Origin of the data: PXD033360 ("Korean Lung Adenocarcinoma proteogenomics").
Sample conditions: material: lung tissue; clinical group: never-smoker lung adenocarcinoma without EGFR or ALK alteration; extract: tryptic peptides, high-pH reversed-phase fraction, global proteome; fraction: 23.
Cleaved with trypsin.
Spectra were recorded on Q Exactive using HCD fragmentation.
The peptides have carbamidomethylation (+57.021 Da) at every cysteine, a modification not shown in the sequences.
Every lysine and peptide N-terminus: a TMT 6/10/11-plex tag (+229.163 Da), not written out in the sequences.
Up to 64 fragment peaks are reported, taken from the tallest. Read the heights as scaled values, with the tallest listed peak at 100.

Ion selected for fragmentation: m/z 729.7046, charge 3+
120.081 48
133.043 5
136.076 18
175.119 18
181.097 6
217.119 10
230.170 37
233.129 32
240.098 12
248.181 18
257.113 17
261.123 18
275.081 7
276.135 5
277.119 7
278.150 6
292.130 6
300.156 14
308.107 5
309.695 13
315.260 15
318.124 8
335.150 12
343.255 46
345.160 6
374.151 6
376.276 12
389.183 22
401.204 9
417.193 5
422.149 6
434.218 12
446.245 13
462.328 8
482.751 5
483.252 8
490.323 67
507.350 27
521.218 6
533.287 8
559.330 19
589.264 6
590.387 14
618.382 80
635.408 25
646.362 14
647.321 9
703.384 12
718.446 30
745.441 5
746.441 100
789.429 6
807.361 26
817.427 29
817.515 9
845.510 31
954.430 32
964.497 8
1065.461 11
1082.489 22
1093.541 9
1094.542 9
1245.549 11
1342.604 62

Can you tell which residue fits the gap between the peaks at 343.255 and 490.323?
Observed difference: 147.068. Matching residue: phenylalanine (F). Residue mass: 147.068.

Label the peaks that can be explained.
175.119 is y1, 335.150 is y2, 434.218 is y3, 533.287 is y4, 807.361 is y6, 954.430 is y7, 1082.489 is y8, 1245.549 is y9, 1342.604 is y10, 343.255 is b1, 490.323 is b2, 618.382 is b3, 746.441 is b4, 845.510 is b5, 318.124 is y2-NH3, 417.193 is y3-NH3, 1065.461 is y8-NH3, 315.260 is a1, 462.328 is a2, 590.387 is a3, 718.446 is a4, 817.515 is a5, 233.129 is internal-PY-CO, 261.123 is internal-PY, 275.081 is internal-CN, 276.135 is internal-FQ, 292.130 is internal-YQ, 308.107 is internal-FC, 374.151 is internal-CNV, 389.183 is internal-PYQ, 422.149 is internal-FCN, 521.218 is internal-FCNV, 120.081 is imm(F), 133.043 is imm(C(cam)), 136.076 is imm(Y), 230.170 is tag ion

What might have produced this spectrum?
LFQQVPYQFCNVVCR 99%

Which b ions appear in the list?
b1, b2, b3, b4 and b5.

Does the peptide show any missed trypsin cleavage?
Count: 0.

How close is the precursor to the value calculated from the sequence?
Theoretical m/z = 729.7062, thus error = -2.2 ppm.

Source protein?
Protein mono-ADP-ribosyltransferase PARP9 (PARP9, Q8IXQ6), residues 703 to 717.